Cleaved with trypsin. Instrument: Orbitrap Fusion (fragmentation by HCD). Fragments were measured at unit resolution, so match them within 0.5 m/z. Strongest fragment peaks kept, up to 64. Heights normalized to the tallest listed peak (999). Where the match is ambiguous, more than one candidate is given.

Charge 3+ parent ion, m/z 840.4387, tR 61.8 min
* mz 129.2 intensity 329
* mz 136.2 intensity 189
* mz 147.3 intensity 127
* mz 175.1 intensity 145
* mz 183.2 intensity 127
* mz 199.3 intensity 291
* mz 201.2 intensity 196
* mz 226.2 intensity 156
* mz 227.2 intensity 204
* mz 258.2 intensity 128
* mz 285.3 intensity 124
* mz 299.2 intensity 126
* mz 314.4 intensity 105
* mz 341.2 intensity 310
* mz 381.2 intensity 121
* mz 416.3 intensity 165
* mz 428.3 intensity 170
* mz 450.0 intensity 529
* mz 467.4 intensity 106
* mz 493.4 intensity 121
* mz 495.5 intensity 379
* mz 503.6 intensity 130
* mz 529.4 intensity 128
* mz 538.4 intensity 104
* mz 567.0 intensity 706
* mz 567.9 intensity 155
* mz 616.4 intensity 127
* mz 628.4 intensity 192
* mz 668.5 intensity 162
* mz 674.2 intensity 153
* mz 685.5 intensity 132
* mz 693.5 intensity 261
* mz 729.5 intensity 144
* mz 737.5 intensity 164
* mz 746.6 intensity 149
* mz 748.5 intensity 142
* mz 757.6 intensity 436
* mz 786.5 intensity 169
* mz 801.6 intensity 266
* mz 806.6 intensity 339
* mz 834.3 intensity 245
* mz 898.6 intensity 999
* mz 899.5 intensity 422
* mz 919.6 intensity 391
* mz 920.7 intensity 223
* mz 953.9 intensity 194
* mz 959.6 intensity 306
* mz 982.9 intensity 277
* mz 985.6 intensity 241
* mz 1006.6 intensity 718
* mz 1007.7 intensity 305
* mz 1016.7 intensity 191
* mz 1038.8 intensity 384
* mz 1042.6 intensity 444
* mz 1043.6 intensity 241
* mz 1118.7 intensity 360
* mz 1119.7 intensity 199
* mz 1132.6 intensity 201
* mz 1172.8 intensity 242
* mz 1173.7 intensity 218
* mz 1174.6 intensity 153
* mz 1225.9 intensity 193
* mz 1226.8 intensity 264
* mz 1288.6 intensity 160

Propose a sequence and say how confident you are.
RQPIPTLLSPQDMGSPGGSALGSPR
ID confidence: almost certain, 99%
Lower-ranked matches: none

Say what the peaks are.
mz,ion
129.2,a1
175.1,y1
285.3,b2
341.2,y3-18
416.3,y4
450.0,y10^2
467.4,a4
493.4,y11^2
495.5,b4
529.4,y5
616.4,b11^2
674.2,b12^2
693.5,b6
748.5,y16-18^2
757.6,y16^2
801.6,y9
806.6,b7
898.6,y10
899.5,y10+i
919.6,b8
920.7,b8+i
985.6,y11
1006.6,b9
1007.7,b9+i
1042.6,y12
1043.6,y12+i
1288.6,y14

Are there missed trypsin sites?
1, on the C-terminal side of R1.

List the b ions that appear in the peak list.
b2, b4, b6, b7, b8, b9, b11 and b12.

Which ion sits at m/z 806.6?
m/z 806.6 corresponds to b7, i.e. the first 7 residues (RQPIPTL), charge 1+.

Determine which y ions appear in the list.
y1, y4, y5, y9, y10, y11, y12, y14 and y16.